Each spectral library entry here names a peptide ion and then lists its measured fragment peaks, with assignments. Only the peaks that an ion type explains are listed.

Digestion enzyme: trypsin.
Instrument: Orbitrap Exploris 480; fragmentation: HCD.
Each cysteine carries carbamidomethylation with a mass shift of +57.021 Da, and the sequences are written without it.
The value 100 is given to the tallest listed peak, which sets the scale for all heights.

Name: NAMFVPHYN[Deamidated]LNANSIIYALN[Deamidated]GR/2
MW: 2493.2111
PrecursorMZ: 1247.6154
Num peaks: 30
120.081 13 Imm-F
186.088 21 b2
232.140 74 y2
235.119 30 int. PH
279.116 17 int. MF
289.133 17 a3
317.127 64 b3
347.167 40 y3
398.181 6 int. PHY
436.200 11 a4
447.167 10 b4-NH3
460.252 8 y4
464.195 69 b4
531.291 13 y5
535.268 7 a5
563.265 15 b5
694.352 21 y6
740.340 8 int. PHYN[Deamidated]LN
797.375 10 b7
807.435 14 y7
917.958 15 y16++
966.488 97 y17++
1007.555 13 y9
1192.628 13 y11
1238.609 11 parent-H2O++
1306.672 11 y12
1419.770 8 y13
1534.785 37 y14
1697.862 36 y15
1931.963 100 y17
Confidence: probable
Other possibilities: NAMFVPHYNLN[Deamidated]ANSIIYALN[Deamidated]GR [outside chance]